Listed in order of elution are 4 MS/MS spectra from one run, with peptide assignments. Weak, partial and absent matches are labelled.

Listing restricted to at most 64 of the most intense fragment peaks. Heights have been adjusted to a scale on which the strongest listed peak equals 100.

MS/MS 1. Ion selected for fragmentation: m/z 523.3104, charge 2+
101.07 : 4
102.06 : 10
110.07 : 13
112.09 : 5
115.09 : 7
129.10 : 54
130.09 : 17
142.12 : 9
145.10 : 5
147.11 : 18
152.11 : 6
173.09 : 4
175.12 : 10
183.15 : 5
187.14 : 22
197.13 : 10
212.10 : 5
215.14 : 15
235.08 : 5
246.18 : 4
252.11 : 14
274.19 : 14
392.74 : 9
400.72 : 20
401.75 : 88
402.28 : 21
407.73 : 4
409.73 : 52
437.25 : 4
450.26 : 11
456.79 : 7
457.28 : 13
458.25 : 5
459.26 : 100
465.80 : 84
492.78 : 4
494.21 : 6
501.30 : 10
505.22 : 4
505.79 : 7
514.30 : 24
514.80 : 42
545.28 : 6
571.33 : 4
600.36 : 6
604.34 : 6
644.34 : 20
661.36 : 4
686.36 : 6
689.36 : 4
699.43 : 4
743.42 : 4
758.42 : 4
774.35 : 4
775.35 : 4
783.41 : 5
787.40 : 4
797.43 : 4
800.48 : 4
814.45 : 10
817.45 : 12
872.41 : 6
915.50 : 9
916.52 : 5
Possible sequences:
  LTARSDRVK (very likely)
Explained intensity: 36% | Bonds covered: 5 of 8 | Taxon: Mus musculus
Matched peaks:
101.07 : 4 (unknown)
102.06 : 10 (unknown)
110.07 : 13 (unknown)
112.09 : 5 (imm(R-NH3))
115.09 : 7 (unknown)
129.10 : 54 (y1-H2O)
130.09 : 17 (y1-NH3)
142.12 : 9 (unknown)
145.10 : 5 (unknown)
147.11 : 18 (y1)
152.11 : 6 (unknown)
173.09 : 4 (unknown)
175.12 : 10 (unknown)
183.15 : 5 (unknown)
187.14 : 22 (a2)
197.13 : 10 (b2-H2O)
212.10 : 5 (unknown)
215.14 : 15 (b2)
235.08 : 5 (unknown)
246.18 : 4 (y2)
252.11 : 14 (unknown)
274.19 : 14 (unknown)
392.74 : 9 (unknown)
400.72 : 20 (b7^2)
401.75 : 88 (unknown)
402.28 : 21 (y3)
407.73 : 4 (y7-NH3^2)
409.73 : 52 (unknown)
437.25 : 4 (unknown)
450.26 : 11 (b8^2)
456.79 : 7 (unknown)
457.28 : 13 (unknown)
458.25 : 5 (y8-NH3^2)
459.26 : 100 (unknown)
465.80 : 84 (unknown)
492.78 : 4 (unknown)
494.21 : 6 (unknown)
501.30 : 10 (unknown)
505.22 : 4 (unknown)
505.79 : 7 (unknown)
514.30 : 24 (parent-H2O^2)
514.80 : 42 (parent-NH3^2)
545.28 : 6 (unknown)
571.33 : 4 (unknown)
600.36 : 6 (unknown)
604.34 : 6 (y5)
644.34 : 20 (b6)
661.36 : 4 (unknown)
686.36 : 6 (unknown)
689.36 : 4 (unknown)
699.43 : 4 (unknown)
743.42 : 4 (y6-NH3)
758.42 : 4 (unknown)
774.35 : 4 (unknown)
775.35 : 4 (unknown)
783.41 : 5 (b7-NH3)
787.40 : 4 (unknown)
797.43 : 4 (unknown)
800.48 : 4 (unknown)
814.45 : 10 (y7-NH3)
817.45 : 12 (unknown)
872.41 : 6 (unknown)
915.50 : 9 (y8-NH3)
916.52 : 5 (unknown)

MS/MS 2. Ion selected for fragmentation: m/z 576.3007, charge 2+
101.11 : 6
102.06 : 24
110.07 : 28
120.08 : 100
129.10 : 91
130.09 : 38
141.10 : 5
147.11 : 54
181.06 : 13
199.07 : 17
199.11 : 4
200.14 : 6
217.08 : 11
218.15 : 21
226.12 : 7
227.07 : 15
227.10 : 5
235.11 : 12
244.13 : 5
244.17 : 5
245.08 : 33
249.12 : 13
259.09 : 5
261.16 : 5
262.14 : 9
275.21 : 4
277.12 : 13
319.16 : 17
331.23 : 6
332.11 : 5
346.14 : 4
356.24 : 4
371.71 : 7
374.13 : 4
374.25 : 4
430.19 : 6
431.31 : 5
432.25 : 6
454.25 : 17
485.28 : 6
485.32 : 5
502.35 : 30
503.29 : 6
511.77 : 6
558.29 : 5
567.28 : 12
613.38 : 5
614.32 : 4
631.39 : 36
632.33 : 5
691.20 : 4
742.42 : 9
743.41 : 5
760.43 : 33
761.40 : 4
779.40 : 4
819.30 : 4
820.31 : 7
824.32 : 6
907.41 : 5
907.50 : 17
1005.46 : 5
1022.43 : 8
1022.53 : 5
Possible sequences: unidentified

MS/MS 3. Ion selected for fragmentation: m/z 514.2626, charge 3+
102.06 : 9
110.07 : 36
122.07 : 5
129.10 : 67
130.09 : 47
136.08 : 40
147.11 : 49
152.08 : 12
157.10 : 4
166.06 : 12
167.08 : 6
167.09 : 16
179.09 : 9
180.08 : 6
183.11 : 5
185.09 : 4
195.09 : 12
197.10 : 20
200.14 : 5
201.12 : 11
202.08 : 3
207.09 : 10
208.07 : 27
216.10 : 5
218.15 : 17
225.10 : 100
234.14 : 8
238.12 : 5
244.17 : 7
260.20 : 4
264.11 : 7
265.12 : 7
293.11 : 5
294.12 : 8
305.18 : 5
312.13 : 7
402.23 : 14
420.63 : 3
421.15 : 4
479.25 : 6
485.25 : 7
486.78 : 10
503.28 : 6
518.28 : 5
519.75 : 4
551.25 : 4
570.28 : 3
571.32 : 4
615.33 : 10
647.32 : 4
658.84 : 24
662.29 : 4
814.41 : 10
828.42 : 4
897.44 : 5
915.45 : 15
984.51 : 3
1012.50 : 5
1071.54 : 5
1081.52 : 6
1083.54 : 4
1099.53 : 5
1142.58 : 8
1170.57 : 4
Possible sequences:
  SHSLEGPSKGSVNGGK (toss-up)
Matched peaks:
102.06 : 9 (imm(E))
110.07 : 36 (imm(H))
122.07 : 5 (unknown)
129.10 : 67 (y1-H2O)
130.09 : 47 (y1-NH3)
136.08 : 40 (unknown)
147.11 : 49 (y1)
152.08 : 12 (unknown)
157.10 : 4 (internal-PS-CO)
166.06 : 12 (unknown)
167.08 : 6 (internal-PS-H2O)
167.09 : 16 (unknown)
179.09 : 9 (unknown)
180.08 : 6 (unknown)
183.11 : 5 (internal-SL-H2O)
185.09 : 4 (internal-PS)
195.09 : 12 (unknown)
197.10 : 20 (a2)
200.14 : 5 (unknown)
201.12 : 11 (internal-SL)
202.08 : 3 (unknown)
207.09 : 10 (b2-H2O)
208.07 : 27 (unknown)
216.10 : 5 (unknown)
218.15 : 17 (unknown)
225.10 : 100 (b2)
234.14 : 8 (unknown)
238.12 : 5 (unknown)
244.17 : 7 (unknown)
260.20 : 4 (unknown)
264.11 : 7 (unknown)
265.12 : 7 (unknown)
293.11 : 5 (unknown)
294.12 : 8 (b3-H2O)
305.18 : 5 (unknown)
312.13 : 7 (b3)
402.23 : 14 (unknown)
420.63 : 3 (unknown)
421.15 : 4 (unknown)
479.25 : 6 (unknown)
485.25 : 7 (y15^3)
486.78 : 10 (unknown)
503.28 : 6 (unknown)
518.28 : 5 (unknown)
519.75 : 4 (unknown)
551.25 : 4 (unknown)
570.28 : 3 (unknown)
571.32 : 4 (unknown)
615.33 : 10 (y13^2)
647.32 : 4 (unknown)
658.84 : 24 (y14^2)
662.29 : 4 (unknown)
814.41 : 10 (unknown)
828.42 : 4 (unknown)
897.44 : 5 (unknown)
915.45 : 15 (unknown)
984.51 : 3 (unknown)
1012.50 : 5 (unknown)
1071.54 : 5 (unknown)
1081.52 : 6 (unknown)
1083.54 : 4 (unknown)
1099.53 : 5 (y12-NH3)
1142.58 : 8 (unknown)
1170.57 : 4 (unknown)

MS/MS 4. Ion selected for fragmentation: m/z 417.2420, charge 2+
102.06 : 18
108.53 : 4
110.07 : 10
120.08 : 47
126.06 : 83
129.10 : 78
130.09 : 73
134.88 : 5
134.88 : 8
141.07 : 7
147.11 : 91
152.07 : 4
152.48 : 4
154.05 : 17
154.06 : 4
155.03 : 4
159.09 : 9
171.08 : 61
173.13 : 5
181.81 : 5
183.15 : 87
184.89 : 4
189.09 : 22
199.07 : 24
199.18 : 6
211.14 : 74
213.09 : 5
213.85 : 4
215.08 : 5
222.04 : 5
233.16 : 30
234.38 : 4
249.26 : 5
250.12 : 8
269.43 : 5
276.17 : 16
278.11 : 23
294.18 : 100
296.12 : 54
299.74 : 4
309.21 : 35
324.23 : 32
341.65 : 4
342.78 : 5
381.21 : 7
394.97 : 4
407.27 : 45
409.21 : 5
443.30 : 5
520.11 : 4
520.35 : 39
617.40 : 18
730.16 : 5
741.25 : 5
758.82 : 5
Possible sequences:
  ESPLLFK (very likely)
Explained intensity: 69% | Bonds covered: 5 of 6 | Taxon: Mus musculus
Matched peaks:
102.06 : 18 (a1)
108.53 : 4 (unknown)
110.07 : 10 (unknown)
120.08 : 47 (imm(F))
126.06 : 83 (unknown)
129.10 : 78 (y1-H2O)
130.09 : 73 (y1-NH3)
134.88 : 5 (unknown)
134.88 : 8 (unknown)
141.07 : 7 (unknown)
147.11 : 91 (y1)
152.07 : 4 (unknown)
152.48 : 4 (unknown)
154.05 : 17 (unknown)
154.06 : 4 (unknown)
155.03 : 4 (unknown)
159.09 : 9 (unknown)
171.08 : 61 (unknown)
173.13 : 5 (unknown)
181.81 : 5 (unknown)
183.15 : 87 (internal-PL-CO)
184.89 : 4 (unknown)
189.09 : 22 (a2)
199.07 : 24 (b2-H2O)
199.18 : 6 (unknown)
211.14 : 74 (internal-PL)
213.09 : 5 (unknown)
213.85 : 4 (unknown)
215.08 : 5 (unknown)
222.04 : 5 (unknown)
233.16 : 30 (unknown)
234.38 : 4 (unknown)
249.26 : 5 (unknown)
250.12 : 8 (unknown)
269.43 : 5 (unknown)
276.17 : 16 (y2-H2O)
278.11 : 23 (unknown)
294.18 : 100 (y2)
296.12 : 54 (b3-H2O)
299.74 : 4 (unknown)
309.21 : 35 (y5^2)
324.23 : 32 (internal-PLL)
341.65 : 4 (unknown)
342.78 : 5 (unknown)
381.21 : 7 (unknown)
394.97 : 4 (unknown)
407.27 : 45 (y3)
409.21 : 5 (b4-H2O)
443.30 : 5 (unknown)
520.11 : 4 (unknown)
520.35 : 39 (y4)
617.40 : 18 (y5)
730.16 : 5 (unknown)
741.25 : 5 (unknown)
758.82 : 5 (unknown)

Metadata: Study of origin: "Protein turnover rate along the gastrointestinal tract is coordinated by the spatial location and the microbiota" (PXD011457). The sample was taken from Mus musculus. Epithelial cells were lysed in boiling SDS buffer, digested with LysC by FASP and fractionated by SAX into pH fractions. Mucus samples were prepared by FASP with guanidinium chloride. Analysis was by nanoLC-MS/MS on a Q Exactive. The sample: treatment: germ-free. Frag. method: HCD.